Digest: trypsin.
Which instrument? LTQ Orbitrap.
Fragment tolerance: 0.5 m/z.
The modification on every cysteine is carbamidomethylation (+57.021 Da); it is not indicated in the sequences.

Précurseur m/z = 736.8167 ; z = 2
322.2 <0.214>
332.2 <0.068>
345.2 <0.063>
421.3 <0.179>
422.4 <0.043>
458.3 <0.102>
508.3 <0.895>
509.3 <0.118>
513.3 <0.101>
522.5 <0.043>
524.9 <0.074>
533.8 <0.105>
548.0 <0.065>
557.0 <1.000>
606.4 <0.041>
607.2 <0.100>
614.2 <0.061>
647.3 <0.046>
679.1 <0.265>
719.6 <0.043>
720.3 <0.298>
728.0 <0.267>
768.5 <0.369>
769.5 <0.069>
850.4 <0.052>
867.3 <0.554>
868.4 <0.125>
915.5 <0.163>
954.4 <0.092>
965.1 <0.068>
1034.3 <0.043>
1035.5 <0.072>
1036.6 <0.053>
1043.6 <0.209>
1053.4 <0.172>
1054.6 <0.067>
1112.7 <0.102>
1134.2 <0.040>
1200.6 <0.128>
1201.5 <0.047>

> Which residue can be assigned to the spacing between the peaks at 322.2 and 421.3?
Observed difference: 99.1. Matching residue: valine (V). Residue mass: 99.1.

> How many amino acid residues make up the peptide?
A total of 11 residues.

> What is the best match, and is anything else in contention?
  FDS(+79.97)QM(+15.99)LFSVFR (very high, 99%)

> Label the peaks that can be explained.
y2 322.2
b3-98 332.2
y3 421.3
y3 iso1 422.4
y7^2 458.3
y4 508.3
y4 iso1 509.3
y8-18^2 513.3
y8^2 522.5
y9-98^2 557.0
b5-98 607.2
y10-98^2 614.2
b6-98 720.3
prec-18^2 728.0
y6 768.5
y6 iso1 769.5
b7-98 867.3
b7-98 iso1 868.4
y7 915.5
b8-98 954.4
b8-18 1034.3
b8-17 1035.5
b8-17 iso1 1036.6
y8 1043.6
b9-98 1053.4
b9-98 iso1 1054.6
y9-98 1112.7
b10-98 1200.6
b10-98 iso1 1201.5

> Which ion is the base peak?
The peak at m/z 557.0 is assigned to y9-98^2, which represents the last 9 residues (SQMLFSVFR), charge 2+ after loss of phosphoric acid.

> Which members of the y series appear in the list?
y2, y3, y4, y6, y7 and y8.